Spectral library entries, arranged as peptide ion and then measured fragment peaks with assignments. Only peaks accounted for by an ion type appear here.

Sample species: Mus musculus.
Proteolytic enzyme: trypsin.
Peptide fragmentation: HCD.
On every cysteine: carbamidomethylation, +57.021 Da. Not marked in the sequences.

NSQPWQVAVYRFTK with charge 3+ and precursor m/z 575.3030
101.071(777) "imm(Q)"
120.081(196) "imm(F)"
129.103(379) "y1-H2O"
130.087(209) "y1-NH3"
136.076(132) "imm(Y)"
147.113(252) "y1"
159.092(593) "imm(W)"
174.088(328) "a2"
184.072(120) "b2-H2O"
185.056(103) "b2-NH3"
202.082(374) "b2"
312.130(230) "b3-H2O"
313.114(119) "b3-NH3"
330.141(204) "b3"
395.229(100) "y3"
412.198(694) "int QPW"
511.267(102) "int PWQV"
697.883(121) "y11++"
714.394(389) "y5"
813.462(420) "y6"
884.499(999) "y7"
983.569(561) "y8"
1094.603(131) "y9-NH3"
1111.628(383) "y9"
Probability: 99%

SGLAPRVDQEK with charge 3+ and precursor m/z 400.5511
101.071(69) "imm(Q)"
101.108(44) "imm(K)"
102.055(168) "imm(E)"
112.087(60) "imm(R-NH3)"
117.066(169) "a2"
129.102(999) "y1-H2O"
130.086(458) "y1-NH3"
145.061(145) "b2"
147.113(545) "y1"
240.135(98) "b3-H2O"
258.145(190) "b3"
386.202(49) "y3-H2O"
387.188(63) "y3-NH3"
436.235(149) "y7++"
468.256(150) "int PRVD"
471.753(175) "y8++"
556.807(62) "y10++"
596.315(57) "int PRVDQ"
725.356(61) "int PRVDQE"
871.463(98) "y7"
Probability: 99%